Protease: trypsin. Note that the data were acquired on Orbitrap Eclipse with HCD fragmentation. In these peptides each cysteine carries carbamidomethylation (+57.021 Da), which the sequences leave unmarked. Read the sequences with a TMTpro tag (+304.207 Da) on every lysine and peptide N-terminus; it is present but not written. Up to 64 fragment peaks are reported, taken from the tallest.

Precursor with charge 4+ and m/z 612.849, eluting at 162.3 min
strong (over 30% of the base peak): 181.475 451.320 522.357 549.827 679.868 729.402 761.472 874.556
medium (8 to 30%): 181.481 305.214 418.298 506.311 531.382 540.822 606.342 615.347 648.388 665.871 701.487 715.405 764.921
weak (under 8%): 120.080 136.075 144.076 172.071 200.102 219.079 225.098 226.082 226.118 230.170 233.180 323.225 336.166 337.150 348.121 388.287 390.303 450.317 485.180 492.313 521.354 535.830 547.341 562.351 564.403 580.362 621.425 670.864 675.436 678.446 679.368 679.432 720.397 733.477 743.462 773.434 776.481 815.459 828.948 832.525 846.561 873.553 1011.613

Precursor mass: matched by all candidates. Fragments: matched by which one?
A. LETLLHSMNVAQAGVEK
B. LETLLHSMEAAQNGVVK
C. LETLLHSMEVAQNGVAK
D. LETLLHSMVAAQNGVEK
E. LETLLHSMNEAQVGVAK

The answer is C, LETLLHSMEVAQNGVAK. Matching b and y ions: 12 for A, 11 for B, 17 for C, 12 for D and 13 for E.

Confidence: 0.99
Ion assignments: int(NG-28) (144.076) | int(NG) (172.071) | int(AQ) (200.102) | int(SM) (219.079) | int(HS) (225.098) | intact tag (305.214) | int(SME) (348.121) | a1 (390.303) | b1 (418.298) | y1 (451.320) | int(HSME) (485.180) | b6(2+) (506.311) | y2 (522.357) | b7-18(2+) (540.822) | b2 (547.341) | b7(2+) (549.827) | b8-18(2+) (606.342) | b8(2+) (615.347) | y3 (621.425) | b3 (648.388) | b9-18(2+) (670.864) | y4 (678.446) | b9(2+) (679.868) | b10-18(2+) (720.397) | b10(2+) (729.402) | a4 (733.477) | b4-18 (743.462) | b4 (761.472) | b11(2+) (764.921) | b12(2+) (828.948) | a5 (846.561) | b5 (874.556) | b6 (1011.613)